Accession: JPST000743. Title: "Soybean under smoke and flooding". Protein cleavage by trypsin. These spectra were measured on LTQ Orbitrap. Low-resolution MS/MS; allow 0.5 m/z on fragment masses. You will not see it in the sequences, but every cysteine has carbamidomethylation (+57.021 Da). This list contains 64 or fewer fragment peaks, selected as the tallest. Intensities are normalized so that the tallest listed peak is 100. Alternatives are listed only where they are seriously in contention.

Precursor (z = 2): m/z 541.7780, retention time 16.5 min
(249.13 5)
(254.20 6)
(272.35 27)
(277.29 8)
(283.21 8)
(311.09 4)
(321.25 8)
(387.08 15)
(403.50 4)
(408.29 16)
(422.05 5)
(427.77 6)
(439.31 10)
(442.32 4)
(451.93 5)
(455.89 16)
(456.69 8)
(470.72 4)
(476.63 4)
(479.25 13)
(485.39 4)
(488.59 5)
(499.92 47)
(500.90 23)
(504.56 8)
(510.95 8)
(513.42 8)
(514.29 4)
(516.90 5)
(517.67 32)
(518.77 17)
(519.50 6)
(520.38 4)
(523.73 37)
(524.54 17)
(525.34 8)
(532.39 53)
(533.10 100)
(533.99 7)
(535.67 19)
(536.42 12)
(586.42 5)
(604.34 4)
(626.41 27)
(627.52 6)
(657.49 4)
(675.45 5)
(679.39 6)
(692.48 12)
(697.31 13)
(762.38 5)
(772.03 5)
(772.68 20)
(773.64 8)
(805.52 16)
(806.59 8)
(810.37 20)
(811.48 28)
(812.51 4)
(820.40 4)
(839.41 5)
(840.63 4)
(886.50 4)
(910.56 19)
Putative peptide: ATVNAFASSSK
Certainty: near certain, 99%
PTMs: none; Calculated mass: 1081.5404 Da; Precursor error: +1.0 ppm; Matched intensity: 39%; Bonds covered: 7 of 10; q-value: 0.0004; Residues whose order the peaks leave open: A1-T2, S9-K11
Fragment assignments: b3-H2O = 254.20; b3 = 272.35; y3 = 321.25; y4 = 408.29; b5-H2O = 439.31; y9²⁺ = 455.89; y5 = 479.25; precursor-H2O²⁺ = 533.10; b6-H2O = 586.42; b6 = 604.34; y6 = 626.41; y6 isotope = 627.52; b7-H2O = 657.49; b7 = 675.45; y7-H2O = 679.39; y7 = 697.31; b8 = 762.38; y8 = 811.48; y8 isotope = 812.51; y9 = 910.56